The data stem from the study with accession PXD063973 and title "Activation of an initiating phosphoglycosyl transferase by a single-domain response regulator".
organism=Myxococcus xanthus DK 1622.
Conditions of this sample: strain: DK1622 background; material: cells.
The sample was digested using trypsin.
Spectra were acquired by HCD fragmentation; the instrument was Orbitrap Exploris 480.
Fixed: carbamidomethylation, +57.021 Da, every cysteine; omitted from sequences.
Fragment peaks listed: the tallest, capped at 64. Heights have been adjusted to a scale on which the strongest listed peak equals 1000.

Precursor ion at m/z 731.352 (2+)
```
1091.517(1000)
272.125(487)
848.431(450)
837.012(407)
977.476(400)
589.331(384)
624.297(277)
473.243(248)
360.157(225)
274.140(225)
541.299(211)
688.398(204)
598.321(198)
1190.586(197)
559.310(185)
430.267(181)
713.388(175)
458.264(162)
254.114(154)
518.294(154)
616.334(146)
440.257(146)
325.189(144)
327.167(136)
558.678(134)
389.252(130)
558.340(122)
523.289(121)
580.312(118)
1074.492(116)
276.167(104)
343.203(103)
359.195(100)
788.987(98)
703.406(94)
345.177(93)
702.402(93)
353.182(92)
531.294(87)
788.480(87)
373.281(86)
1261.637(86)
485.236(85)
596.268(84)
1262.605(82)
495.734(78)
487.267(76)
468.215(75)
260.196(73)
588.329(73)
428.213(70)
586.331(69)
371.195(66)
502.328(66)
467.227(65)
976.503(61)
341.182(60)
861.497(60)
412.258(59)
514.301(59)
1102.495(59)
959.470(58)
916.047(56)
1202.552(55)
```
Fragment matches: y(2) = 276.17, y(3) = 389.25, y(4) = 518.29, y(5) = 589.33, y(6) = 688.40, y(7) = 848.43, y(8) = 977.48, y(9) = 1091.52, y(10) = 1190.59, b(3) = 272.13, b(4) = 371.20, b(5) = 485.24, y(8)-H2O = 959.47, y(9)-NH3 = 1074.49, b(3)-H2O = 254.11, b(4)-H2O = 353.18, b(5)-H2O = 467.23, b(5)-NH3 = 468.22, b(6)-H2O = 596.27
Ranked matches:
1) EAAVNECVAELTR | 99%
PTMs: only the fixed ones | Molecular formula: C59H100N18O23S | Calculated mass: 1460.6929 Da | Cleavages seen: 9 of 12 | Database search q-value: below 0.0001 | Species: Myxococcus xanthus | Measured neutral mass: 1460.689 Da